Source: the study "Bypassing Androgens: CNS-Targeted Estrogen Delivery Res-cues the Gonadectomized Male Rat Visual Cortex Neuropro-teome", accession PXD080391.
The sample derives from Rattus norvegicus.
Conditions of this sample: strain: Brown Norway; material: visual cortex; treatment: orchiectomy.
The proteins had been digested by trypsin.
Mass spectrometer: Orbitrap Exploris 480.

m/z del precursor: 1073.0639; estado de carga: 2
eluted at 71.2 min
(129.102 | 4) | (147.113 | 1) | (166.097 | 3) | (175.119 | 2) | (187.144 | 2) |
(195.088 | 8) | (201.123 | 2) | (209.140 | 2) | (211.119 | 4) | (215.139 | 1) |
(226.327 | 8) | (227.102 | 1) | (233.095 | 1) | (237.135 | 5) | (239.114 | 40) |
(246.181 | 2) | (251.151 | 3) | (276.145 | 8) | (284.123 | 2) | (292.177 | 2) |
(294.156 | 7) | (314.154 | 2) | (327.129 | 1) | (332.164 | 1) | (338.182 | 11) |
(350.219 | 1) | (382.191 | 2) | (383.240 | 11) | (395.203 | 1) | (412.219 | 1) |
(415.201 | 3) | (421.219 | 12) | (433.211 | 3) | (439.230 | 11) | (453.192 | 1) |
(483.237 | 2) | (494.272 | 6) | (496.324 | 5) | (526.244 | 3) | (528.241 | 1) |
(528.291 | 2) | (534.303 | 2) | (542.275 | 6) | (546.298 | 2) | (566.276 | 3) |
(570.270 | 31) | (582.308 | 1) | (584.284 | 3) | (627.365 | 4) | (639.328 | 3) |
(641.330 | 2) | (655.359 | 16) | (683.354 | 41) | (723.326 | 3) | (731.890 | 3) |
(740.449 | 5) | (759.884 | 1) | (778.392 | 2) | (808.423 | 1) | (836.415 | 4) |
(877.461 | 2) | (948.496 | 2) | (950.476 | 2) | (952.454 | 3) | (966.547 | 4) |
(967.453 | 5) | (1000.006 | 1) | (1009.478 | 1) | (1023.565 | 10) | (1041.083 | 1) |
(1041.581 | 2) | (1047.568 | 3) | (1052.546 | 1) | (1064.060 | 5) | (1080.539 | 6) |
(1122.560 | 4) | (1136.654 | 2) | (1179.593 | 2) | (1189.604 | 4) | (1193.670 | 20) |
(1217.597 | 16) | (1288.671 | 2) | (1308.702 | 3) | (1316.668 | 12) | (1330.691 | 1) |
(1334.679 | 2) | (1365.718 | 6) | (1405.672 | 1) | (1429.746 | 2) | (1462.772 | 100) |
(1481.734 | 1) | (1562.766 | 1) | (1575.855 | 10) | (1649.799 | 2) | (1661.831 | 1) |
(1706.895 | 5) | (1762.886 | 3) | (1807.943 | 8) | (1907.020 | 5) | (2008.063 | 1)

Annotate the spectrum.
147.113 (y_1 +K), 246.181 (y_2 +V), 383.240 (y_3 +H), 496.324 (y_4 +L), 627.365 (y_5 +M), 740.449 (y_6 +L), 966.547 (y_8 +PE), 1023.565 (y_9 +G), 1136.654 (y_10 +I), 1193.670 (y_11 +G), 1308.702 (y_12 +D), 1365.718 (y_13 +G), 1462.772 (y_14 +P), 731.890 (y_14^2+), 1575.855 (y_15 +I), 1706.895 (y_16 +M), 1807.943 (y_17 +T), 1907.020 (y_18 +V), 2008.063 (y_19 +T), 239.114 (b_2 +HT), 338.182 (b_3 +V), 439.230 (b_4 +T), 570.270 (b_5 +M), 683.354 (b_6 +I), 952.454 (b_9 +PGD), 1009.478 (b_10 +G), 1122.560 (b_11 +I), 1405.672 (b_14 +GPE), 759.884 (b_15^2+ +L), 1649.799 (b_16 +M), 1762.886 (b_17 +L), 950.476 (b_18^2+ +H), 1000.006 (b_19^2+ +V), 129.102 (y_1-H2O), 421.219 (b_4-H2O), 211.119 (a_2), 542.275 (a_5), 655.359 (a_6), 1064.060 (parent-H2O^2+), 201.123 (TV internal), 209.140 (HV-CO internal), 227.102 (PE internal), 233.095 (TM internal), 237.135 (HV internal), 251.151 (LH internal), 284.123 (GPE internal), 314.154 (VTM-H2O internal), 327.129 (PGDG internal), 332.164 (VTM internal), 350.219 (LHV internal), 382.191 (MLH internal), 433.211 (TVTM internal)

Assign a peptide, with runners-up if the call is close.
HTVTMIPGDGIGPELMLHVK [0.99]

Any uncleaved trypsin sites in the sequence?
None.

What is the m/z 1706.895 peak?
m/z 1706.895 corresponds to y_16, i.e. the last 16 residues (MIPGDGIGPELMLHVK), charge 1+.

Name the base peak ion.
The peak at m/z 1462.772 comes from y_14, that is, the last 14 residues (PGDGIGPELMLHVK), charge 1+.